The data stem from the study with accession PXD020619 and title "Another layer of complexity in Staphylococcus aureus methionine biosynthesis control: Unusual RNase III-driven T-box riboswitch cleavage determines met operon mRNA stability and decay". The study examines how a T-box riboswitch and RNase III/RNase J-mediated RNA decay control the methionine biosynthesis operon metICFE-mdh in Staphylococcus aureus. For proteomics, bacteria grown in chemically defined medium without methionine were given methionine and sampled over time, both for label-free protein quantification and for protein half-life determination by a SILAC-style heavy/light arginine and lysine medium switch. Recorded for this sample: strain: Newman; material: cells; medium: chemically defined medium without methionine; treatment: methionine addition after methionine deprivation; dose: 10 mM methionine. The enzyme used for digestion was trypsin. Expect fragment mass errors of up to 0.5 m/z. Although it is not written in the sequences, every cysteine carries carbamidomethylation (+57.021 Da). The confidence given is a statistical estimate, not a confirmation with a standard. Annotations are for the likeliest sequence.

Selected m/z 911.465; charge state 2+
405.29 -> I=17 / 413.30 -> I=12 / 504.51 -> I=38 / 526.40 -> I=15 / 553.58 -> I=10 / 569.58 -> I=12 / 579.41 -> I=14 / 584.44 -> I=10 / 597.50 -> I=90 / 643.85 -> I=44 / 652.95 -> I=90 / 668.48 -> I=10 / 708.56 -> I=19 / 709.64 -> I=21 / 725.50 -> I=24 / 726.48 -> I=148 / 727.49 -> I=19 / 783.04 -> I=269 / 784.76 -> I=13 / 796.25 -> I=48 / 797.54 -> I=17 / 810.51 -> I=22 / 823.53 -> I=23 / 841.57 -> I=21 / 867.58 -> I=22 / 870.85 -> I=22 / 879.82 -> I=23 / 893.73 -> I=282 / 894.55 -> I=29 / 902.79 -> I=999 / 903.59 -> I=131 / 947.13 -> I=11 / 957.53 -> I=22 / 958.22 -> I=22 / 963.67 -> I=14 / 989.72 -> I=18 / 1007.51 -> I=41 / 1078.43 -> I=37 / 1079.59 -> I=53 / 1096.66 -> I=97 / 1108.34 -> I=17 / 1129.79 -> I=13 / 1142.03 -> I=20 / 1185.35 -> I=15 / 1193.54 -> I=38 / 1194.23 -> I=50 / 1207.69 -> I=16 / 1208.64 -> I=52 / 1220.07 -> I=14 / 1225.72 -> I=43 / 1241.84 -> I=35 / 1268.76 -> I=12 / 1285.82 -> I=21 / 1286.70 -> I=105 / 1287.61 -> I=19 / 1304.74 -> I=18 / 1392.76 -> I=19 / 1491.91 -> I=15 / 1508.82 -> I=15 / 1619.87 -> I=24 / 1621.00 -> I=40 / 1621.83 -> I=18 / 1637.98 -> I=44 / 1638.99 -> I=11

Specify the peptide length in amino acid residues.
15 amino acid residues.

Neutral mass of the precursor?
Computed: 1820.915 Da. Method: (m/z − 1.00728) × 2.

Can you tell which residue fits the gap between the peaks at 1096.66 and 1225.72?
The match is glutamate (E): gap 129.06, residue mass 129.04.

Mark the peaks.
526.40 is y4, 597.50 is y5, 726.48 is y6, 841.57 is y7, 1007.51 is y8, 504.51 is y8^2, 652.95 is y11^2, 783.04 is y13^2, 1096.66 is b9, 1225.72 is b10, 1637.98 is b14, 823.53 is y7-H2O, 1286.70 is y11-H2O, 797.54 is b7-H2O, 1079.59 is b9-NH3, 1208.64 is b10-NH3, 1619.87 is b14-H2O, 1621.00 is b14-NH3, 902.79 is p-H2O^2, 727.49 is y6 isotope, 1287.61 is y11-H2O isotope, 1621.83 is b14-NH3 isotope, 1638.99 is b14 isotope

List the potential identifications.
QEFIPAER(+10)DEALVER(+10) (confident)

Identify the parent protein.
Polyribonucleotide nucleotidyltransferase (pnp, A6QGH3), residues 231 to 245.

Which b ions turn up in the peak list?
b9, b10 and b14.